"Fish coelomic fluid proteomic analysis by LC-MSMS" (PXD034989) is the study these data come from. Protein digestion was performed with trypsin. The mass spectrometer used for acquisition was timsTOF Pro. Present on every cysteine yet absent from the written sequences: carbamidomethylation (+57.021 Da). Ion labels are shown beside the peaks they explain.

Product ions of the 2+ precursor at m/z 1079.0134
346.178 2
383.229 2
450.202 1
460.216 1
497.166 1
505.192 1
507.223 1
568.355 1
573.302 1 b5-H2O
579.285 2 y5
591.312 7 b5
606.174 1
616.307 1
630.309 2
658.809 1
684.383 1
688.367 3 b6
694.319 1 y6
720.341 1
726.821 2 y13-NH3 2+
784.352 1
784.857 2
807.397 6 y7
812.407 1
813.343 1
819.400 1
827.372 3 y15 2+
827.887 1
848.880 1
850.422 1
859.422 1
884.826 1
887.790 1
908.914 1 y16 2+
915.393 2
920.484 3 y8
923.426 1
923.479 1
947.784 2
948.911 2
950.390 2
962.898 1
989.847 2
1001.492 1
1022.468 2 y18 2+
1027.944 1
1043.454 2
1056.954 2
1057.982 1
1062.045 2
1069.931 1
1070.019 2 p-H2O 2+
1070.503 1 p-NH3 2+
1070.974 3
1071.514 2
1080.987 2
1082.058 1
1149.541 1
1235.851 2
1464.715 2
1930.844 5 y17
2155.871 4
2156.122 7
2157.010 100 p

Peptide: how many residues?
A total of 19 residues.

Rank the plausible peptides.
ILNYSPDM(ox)EASLIDDAFAR, 0.99